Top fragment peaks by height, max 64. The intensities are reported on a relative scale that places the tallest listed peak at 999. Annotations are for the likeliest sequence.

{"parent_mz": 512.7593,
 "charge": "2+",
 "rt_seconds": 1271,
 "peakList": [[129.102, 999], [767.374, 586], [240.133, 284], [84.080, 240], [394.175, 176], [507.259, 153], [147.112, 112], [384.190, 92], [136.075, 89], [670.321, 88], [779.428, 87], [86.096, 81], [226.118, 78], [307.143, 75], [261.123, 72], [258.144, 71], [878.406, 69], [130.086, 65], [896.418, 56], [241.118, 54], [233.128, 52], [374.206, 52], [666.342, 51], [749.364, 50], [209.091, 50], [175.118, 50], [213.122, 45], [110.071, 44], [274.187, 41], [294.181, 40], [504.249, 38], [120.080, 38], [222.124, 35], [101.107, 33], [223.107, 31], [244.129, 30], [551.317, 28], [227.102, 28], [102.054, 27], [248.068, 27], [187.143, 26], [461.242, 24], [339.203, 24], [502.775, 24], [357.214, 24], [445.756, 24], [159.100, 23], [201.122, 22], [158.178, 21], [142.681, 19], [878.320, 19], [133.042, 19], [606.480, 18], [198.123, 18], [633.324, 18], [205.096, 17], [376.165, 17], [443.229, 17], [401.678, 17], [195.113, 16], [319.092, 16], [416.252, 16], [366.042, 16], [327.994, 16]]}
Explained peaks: K-NH3 immonium = 84.080, L/I immonium = 86.096, a1+ = 101.107, E immonium = 102.054, y1-H2O+ = 129.102, y1-NH3+ = 130.086, C(cam) immonium = 133.042, Y immonium = 136.075, y1+ = 147.112, int(LS) = 201.122, int(EP-H2O) = 209.091, int(EP) = 227.102, int(PY-CO) = 233.128, b2-H2O+ = 240.133, b2-NH3+ = 241.118, int(SC[+57.0215]) = 248.068, b2+ = 258.144, int(PY) = 261.123, y2+ = 307.143, int(PYL) = 374.206, y3-H2O+ = 376.165, y6++ = 384.190, y3+ = 394.175, int(PYLS) = 461.242, precursor-NH3++ = 504.249, y4+ = 507.259, y5+ = 670.321, y6-H2O+ = 749.364, y6+ = 767.374, b7+ = 878.406, y7+ = 896.418
Interpretation: KEPYLSC[+57.0215]K [almost certain]
Formula: C45H73N11O14S | Theoretical neutral mass: 1023.5059 Da | Order not fixed by the main ion series: none
Further peaks fit a co-eluting peptide: DKLDEKFK/2 at m/z 511.78, with b2+ = 244.129, y2+ = 294.181, b3+ = 357.214, y4+ = 551.317, y5+ = 666.342, y6+ = 779.428

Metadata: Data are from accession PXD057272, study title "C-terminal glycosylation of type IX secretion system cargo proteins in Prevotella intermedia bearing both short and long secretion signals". The biological material was derived from Prevotella intermedia ATCC 25611 = DSM 20706. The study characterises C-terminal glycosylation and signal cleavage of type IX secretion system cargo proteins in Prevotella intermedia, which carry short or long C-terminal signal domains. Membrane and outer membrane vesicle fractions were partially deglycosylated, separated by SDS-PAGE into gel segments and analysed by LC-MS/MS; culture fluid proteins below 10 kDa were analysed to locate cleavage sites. Recorded for this sample: strain: ATCC 25611; medium: brain-heart infusion and tryptic soy broth with hemin, vitamin K and cysteine; time: 24 h growth. Digestion enzyme: trypsin. Instrument for these spectra: Orbitrap Fusion Lumos.